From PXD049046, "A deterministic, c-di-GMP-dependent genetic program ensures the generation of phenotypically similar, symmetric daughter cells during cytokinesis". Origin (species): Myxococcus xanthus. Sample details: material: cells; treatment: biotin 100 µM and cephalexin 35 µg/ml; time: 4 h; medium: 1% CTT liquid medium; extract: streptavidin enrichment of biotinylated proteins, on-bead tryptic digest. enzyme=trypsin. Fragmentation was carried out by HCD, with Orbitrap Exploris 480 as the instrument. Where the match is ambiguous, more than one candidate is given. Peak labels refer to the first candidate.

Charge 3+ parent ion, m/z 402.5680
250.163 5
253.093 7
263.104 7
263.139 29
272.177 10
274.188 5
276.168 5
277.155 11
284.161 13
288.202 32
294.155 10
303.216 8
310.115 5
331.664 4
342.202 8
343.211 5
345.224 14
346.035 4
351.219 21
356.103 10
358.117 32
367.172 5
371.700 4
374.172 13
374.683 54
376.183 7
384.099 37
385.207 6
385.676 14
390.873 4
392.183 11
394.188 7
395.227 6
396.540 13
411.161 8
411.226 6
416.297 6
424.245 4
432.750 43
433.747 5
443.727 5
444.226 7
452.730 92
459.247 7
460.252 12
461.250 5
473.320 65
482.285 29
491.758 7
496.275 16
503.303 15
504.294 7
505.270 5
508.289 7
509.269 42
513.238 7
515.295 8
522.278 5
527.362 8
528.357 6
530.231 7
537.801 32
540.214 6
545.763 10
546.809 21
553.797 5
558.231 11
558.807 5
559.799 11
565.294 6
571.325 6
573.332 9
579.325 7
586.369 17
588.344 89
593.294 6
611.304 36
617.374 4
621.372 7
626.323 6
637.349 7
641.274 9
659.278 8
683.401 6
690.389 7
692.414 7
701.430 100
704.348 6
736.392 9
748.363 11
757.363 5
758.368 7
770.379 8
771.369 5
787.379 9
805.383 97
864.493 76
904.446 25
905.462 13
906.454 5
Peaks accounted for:
303.216,y2
342.202,b3
351.219,y6^2
374.172,internal EVY-H2O
392.183,internal EVY
416.297,y3
432.750,y7^2
473.320,y4
482.285,y8^2
505.270,b4
537.801,y9-H2O^2
546.809,y9^2
571.325,y5-NH3
588.344,y5
701.430,y6
864.493,y7
Best hit: IEVYLDGLRK - high, 99%
Modified residues: none; Calculated mass: 1204.6816 Da; Cleavages seen: 8 of 9; Source protein: Dps family protein (MXAN_1562, Q1DC09); Position in protein: 112-121; Measured neutral mass: 1204.682 Da
Probable co-eluting peptide: STLVGHDTFTK [z=3] - y3 395.227, y4 496.275, y5 611.304, y6 748.363, y7 805.383